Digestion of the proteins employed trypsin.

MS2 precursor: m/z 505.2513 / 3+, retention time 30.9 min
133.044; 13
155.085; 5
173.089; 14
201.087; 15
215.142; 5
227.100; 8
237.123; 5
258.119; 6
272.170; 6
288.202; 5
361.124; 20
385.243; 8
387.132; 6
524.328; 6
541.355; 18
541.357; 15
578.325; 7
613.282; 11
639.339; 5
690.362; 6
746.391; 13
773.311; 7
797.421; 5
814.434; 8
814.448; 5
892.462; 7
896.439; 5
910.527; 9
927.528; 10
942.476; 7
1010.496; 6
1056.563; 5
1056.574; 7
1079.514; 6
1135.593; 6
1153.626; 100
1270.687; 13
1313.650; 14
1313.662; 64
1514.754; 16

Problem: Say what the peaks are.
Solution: C(cam) immonium = 133.04; a2 = 173.09; b2 = 201.09; internal PE = 227.10; y2 = 272.17; b3 = 361.12; internal EC[Carbamidomethyl]P = 387.13; y4-NH3 = 524.33; y4 = 541.36; b11-NH3^2 = 613.28; y7-NH3 = 797.42; y7 = 814.45; y8-NH3 = 910.53; y8 = 927.53; y9 = 1056.57; y10-H2O = 1135.59; y10 = 1153.63; y11 = 1313.66

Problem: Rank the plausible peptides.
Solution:
  AEC[Carbamidomethyl]PELSADLRPR (prob. 99%)

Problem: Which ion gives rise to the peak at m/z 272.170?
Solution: Ion: y2. m/z: 272.170. Corresponds to the last 2 residues (PR), charge 1+.